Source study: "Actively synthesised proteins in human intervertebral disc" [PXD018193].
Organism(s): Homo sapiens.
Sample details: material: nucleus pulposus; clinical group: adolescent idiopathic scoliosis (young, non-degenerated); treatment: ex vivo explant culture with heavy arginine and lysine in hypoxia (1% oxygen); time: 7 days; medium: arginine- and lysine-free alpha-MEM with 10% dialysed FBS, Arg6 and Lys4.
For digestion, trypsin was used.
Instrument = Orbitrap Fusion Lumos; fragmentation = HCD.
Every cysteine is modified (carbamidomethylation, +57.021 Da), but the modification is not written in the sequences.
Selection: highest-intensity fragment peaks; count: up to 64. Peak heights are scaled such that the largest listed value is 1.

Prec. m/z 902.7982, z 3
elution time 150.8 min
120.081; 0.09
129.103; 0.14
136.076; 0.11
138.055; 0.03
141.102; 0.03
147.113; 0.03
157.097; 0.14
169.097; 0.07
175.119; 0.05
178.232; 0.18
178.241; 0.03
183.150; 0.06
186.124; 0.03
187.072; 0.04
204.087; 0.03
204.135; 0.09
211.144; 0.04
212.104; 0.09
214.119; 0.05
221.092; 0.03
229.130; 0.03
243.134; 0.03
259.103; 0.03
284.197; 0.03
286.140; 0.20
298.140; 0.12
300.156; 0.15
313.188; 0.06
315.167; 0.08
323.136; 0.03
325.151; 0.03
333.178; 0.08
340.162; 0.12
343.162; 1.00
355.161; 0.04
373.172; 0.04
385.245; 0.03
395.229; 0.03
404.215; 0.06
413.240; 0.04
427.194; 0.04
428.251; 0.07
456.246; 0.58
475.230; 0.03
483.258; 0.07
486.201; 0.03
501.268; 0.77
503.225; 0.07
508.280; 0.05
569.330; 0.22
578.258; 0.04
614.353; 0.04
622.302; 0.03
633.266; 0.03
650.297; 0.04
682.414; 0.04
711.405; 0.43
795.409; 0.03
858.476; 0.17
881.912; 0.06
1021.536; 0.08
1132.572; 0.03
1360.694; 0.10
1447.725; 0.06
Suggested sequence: (carb)-LEGLLLGYGSNVSPNQYFPLPAEGK (confidence 90%)
Mods: carbamylation on the N-terminus; Chemical formula: C124H188N30O38; Error: +1.0 ppm; Backbone bonds with an ion: 17 of 24; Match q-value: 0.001; Precursor neutral mass: 2705.373 Da
Peak assignments:
120.081; 0.09 <imm(F)>
129.103; 0.14 <a1+>
136.076; 0.11 <imm(Y)>
138.055; 0.03 <?>
141.102; 0.03 <int. PA-CO>
147.113; 0.03 <y1+>
157.097; 0.14 <b1+>
169.097; 0.07 <int. PA>
175.119; 0.05 <?>
178.232; 0.18 <?>
178.241; 0.03 <?>
183.150; 0.06 <int. PL-CO>
186.124; 0.03 <y2-H2O+>
187.072; 0.04 <int. EG>
204.087; 0.03 <?>
204.135; 0.09 <y2+>
211.144; 0.04 <int. PL>
212.104; 0.09 <int. PN>
214.119; 0.05 <int. NV>
221.092; 0.03 <int. GY>
229.130; 0.03 <?>
243.134; 0.03 <?>
259.103; 0.03 <int. GSN>
284.197; 0.03 <int. GLL>
286.140; 0.20 <b2+>
298.140; 0.12 <int. PAE>
300.156; 0.15 <int. EGL>
313.188; 0.06 <?>
315.167; 0.08 <a3+>
323.136; 0.03 <?>
325.151; 0.03 <b3-H2O+>
333.178; 0.08 <y3+>
340.162; 0.12 <int. PNQ>
343.162; 1.00 <b3+>
355.161; 0.04 <int. PAEG>
373.172; 0.04 <?>
385.245; 0.03 <?>
395.229; 0.03 <?>
404.215; 0.06 <y4+>
413.240; 0.04 <int. EGLL>
427.194; 0.04 <int. SPNQ>
428.251; 0.07 <a4+>
456.246; 0.58 <b4+>
475.230; 0.03 <?>
483.258; 0.07 <y5-H2O+>
486.201; 0.03 <?>
501.268; 0.77 <y5+>
503.225; 0.07 <int. PNQY>
508.280; 0.05 <int. PLPAE>
569.330; 0.22 <b5+>
578.258; 0.04 <?>
614.353; 0.04 <y6+>
622.302; 0.03 <?>
633.266; 0.03 <?>
650.297; 0.04 <int. PNQYF>
682.414; 0.04 <b6+>
711.405; 0.43 <y7+>
795.409; 0.03 <?>
858.476; 0.17 <y8+>
881.912; 0.06 <?>
1021.536; 0.08 <y9+>
1132.572; 0.03 <y10-NH3+>
1360.694; 0.10 <y12+>
1447.725; 0.06 <y13+>